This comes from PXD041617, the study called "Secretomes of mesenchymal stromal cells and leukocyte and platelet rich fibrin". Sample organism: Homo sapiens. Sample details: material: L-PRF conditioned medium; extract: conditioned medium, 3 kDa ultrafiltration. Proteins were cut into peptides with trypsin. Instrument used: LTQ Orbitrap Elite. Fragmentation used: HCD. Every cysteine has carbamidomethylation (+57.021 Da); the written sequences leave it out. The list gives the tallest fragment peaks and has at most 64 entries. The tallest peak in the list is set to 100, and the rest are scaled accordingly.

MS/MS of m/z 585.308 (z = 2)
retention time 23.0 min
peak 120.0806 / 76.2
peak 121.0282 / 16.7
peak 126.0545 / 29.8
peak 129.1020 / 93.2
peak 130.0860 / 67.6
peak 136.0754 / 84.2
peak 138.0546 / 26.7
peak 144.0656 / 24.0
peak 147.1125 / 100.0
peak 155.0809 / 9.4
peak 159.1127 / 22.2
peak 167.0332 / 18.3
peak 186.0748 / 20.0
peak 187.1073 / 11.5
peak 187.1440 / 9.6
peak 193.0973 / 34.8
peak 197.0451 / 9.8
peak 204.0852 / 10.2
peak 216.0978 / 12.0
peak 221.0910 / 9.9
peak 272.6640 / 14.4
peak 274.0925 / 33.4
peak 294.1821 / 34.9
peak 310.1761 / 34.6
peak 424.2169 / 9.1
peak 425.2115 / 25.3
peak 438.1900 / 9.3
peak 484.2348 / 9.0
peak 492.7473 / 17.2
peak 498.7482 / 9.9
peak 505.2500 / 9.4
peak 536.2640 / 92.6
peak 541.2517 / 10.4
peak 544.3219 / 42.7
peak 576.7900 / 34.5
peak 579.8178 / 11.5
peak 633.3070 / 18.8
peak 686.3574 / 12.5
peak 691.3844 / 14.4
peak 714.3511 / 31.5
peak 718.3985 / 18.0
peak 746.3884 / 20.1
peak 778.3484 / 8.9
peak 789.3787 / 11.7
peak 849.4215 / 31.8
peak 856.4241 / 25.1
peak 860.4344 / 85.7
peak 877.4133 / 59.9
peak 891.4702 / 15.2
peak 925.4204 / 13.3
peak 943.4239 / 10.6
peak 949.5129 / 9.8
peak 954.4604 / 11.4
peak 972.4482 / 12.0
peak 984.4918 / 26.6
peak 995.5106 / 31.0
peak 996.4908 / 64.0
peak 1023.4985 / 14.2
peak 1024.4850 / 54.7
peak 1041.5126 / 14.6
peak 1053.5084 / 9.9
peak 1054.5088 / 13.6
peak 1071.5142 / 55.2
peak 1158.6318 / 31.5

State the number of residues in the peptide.
9 residues in total.

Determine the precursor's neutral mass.
1168.601 Da, i.e. (m/z − 1.00728) × 2.

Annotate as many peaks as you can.
y1 +K 147.11 | y2 +Y 310.18 | y3 +N 424.22 | y7 949.51 | b2 +GY 221.09 | b4 +QR 505.25 | b5 +Q 633.31 | b6 +L 746.39 | b7 +N 860.43 | b8 +Y 1023.50 | y1-H2O 129.10 | y1-NH3 130.09 | a2 193.10 | a6 718.40 | precursor-NH3 2+ 576.79 | imm(Y) 136.08

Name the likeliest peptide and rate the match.
GYQRQLNYK (prob. 99%)

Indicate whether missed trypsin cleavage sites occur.
1 found, after R4.

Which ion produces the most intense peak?
The ion y1 gives the peak at m/z 147.1125; it corresponds to the last residue (K), charge 1+.